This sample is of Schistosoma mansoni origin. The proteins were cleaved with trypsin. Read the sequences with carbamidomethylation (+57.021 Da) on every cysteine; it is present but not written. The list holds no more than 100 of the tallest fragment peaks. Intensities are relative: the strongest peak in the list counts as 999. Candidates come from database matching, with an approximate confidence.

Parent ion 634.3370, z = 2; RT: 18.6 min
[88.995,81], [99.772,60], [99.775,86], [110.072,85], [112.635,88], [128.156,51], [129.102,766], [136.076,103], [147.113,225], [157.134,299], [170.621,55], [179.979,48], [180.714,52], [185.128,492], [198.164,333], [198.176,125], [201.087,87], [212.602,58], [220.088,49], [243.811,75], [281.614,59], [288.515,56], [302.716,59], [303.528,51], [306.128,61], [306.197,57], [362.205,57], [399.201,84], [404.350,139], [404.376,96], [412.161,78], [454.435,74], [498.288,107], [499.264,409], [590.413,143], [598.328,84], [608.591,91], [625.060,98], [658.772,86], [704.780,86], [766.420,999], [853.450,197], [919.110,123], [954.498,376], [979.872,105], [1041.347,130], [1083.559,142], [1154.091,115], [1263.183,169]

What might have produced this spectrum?
IAETSPAVHGGTK
Certainty: near certain
Runners-up: none

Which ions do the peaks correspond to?
147.113 (y1), 362.205 (y4), 499.264 (y5), 598.328 (y6), 766.420 (y8), 853.450 (y9), 954.498 (y10), 185.128 (b2), 129.102 (y1-H2O), 157.134 (a2), 201.087 (internal AE), 110.072 (immonium H)

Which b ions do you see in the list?
b2.

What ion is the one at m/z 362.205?
The peak at m/z 362.205 is the ion y4, which here means the last 4 residues (GGTK), charge 1+.